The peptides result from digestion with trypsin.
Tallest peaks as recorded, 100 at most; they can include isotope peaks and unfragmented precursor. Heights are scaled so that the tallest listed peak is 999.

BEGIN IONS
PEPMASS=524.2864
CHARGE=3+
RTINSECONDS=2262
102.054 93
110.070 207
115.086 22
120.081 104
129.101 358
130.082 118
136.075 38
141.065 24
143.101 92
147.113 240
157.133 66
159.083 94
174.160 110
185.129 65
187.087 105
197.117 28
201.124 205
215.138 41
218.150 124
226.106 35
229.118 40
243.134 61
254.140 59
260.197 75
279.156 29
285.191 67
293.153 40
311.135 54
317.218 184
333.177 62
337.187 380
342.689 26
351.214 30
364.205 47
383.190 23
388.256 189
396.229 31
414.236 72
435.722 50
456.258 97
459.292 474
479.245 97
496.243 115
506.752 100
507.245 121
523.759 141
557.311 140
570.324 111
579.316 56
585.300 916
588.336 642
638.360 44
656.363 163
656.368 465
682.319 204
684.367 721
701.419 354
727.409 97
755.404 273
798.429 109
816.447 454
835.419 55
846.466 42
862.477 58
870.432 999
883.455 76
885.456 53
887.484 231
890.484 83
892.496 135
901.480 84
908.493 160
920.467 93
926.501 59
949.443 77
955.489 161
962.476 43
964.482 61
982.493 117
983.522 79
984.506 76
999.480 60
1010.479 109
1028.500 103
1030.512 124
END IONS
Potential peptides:
- AIRDEVADLEAAGIK	confident
Molecular formula: C67H115N19O24 | Calculated monoisotopic mass: 1569.8362 Da | Intensity explained: 61% | Bonds covered: 12 of 14 | Observed mass: 1569.837 Da | Peptide ends: one end was not made by the enzyme
Ions assigned:
E immonium	102.054
y1-H2O+	129.101
y1+	147.113
a2+	157.133
b2+	185.129
internal EV-CO	201.124
internal LE-CO	215.138
internal EV	229.118
internal LE	243.134
y2+	260.197
b5++	293.153
y3+	317.218
b6++	342.689
y7++	351.214
y4+	388.256
b8++	435.722
b4+	456.258
y5+	459.292
y6-H2O+	570.324
b5+	585.300
y6+	588.336
a6+	656.368
b6+	684.367
y7+	701.419
a7+	727.409
b7+	755.404
y8-H2O+	798.429
y8+	816.447
b8+	870.432
y9+	887.484
b9+	983.522